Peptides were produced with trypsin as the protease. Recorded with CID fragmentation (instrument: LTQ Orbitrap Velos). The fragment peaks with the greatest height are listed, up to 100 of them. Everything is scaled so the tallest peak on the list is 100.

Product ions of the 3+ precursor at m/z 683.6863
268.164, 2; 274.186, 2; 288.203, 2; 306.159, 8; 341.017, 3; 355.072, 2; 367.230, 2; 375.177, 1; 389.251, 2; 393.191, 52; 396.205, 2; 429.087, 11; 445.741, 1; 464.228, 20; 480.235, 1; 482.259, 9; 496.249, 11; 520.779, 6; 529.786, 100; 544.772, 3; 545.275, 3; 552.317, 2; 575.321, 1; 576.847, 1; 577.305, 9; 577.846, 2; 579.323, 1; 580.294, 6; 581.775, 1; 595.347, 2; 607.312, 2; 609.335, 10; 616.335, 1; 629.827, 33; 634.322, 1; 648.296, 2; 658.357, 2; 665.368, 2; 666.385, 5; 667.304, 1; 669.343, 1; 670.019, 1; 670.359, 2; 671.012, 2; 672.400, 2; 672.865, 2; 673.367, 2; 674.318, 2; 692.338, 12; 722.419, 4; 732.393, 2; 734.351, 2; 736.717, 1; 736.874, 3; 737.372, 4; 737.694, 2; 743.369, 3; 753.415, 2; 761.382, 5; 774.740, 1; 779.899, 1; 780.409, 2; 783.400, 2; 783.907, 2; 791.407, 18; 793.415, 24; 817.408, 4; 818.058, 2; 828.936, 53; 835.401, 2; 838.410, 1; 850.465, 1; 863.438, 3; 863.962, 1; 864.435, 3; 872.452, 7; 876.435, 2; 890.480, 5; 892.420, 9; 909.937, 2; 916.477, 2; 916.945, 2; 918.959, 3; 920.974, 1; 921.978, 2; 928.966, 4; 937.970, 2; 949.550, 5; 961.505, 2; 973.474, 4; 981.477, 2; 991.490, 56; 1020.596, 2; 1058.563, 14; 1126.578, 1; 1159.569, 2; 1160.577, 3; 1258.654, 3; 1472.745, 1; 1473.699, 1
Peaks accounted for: {"y2 +MR": 306.159, "y3 +S": 393.191, "y4 +A": 464.228, "y5 +L": 577.305, "y6 +D": 692.338, "y7 +V": 791.407, "y7^2": 396.205, "y8 +V": 890.480, "y8^2": 445.741, "y9 +A": 961.505, "y10 +P": 1058.563, "y10^2": 529.786, "y11^2 +V": 579.323, "y13^2 +TG": 658.357, "y17^2": 918.959, "b6": 734.351, "b7 +T": 835.401, "b8 +G": 892.420, "b9 +V": 991.490, "b11 +PA": 1159.569, "b12 +V": 1258.654, "b14 +VD": 1472.745, "y3-18": 375.177, "y8-18": 872.452, "y10-18^2": 520.779, "y17-18^2": 909.937, "b9-18": 973.474, "VPA internal": 268.164, "PAVVD internal": 482.259, "PAVVDL internal": 595.347, "b11 13C": 1160.577}
Putative peptide: VLMQDFTGVPAVVDLASMR
P(correct): 99%
Modified residues: none
Molecular formula: C90H149N23O27S2
Backbone bonds with an ion: 13 of 18
Residues whose order the peaks leave open: V1-L2, M3-F6, M18-R19